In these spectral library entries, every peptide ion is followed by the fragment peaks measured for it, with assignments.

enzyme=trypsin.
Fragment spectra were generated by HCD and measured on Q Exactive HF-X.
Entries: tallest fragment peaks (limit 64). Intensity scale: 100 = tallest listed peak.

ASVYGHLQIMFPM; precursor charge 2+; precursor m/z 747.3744
102.057=1.8
104.055=4.3 Imm-M
110.073=1.6 Imm-H
115.089=1.5
120.083=14.2 Imm-F
129.104=2.0
136.078=5.5 Imm-Y
147.115=1.9
175.122=4.9
185.168=2.3
187.111=21.8 internal-SV
215.106=14.1
217.137=3.8 internal-FP-CO
226.086=2.1
233.131=2.3
244.096=6.3
245.132=4.5 internal-FP
247.115=100.0 y2
249.113=1.6
249.163=2.1
250.122=1.9
261.126=1.7
278.116=2.5
288.207=1.6
300.926=3.5
344.152=4.4
361.156=1.9
387.278=2.5
389.151=3.3
394.185=9.2 y3
407.162=5.5
441.169=1.7
457.217=1.7
458.193=6.8
475.228=1.5
576.238=4.4
587.302=2.7 a6
593.267=2.9
604.235=2.6
615.298=4.5 b6
621.259=13.4
641.349=1.7
641.849=1.8
647.346=4.6
689.324=2.2
700.389=2.4 a7
712.396=1.7
728.383=6.8 b7
743.418=1.7
745.413=2.3
760.446=70.5
856.442=10.1 b8
873.531=19.8
941.531=1.9 a9
952.523=2.5
969.528=14.9 b9
1036.598=6.8
1072.572=2.1 a10
1100.570=13.4 b10
1102.561=2.6
1150.640=7.1
1219.649=2.3 a11
1247.646=6.9 b11
1279.680=3.9
Assignment confidence: firm, 99%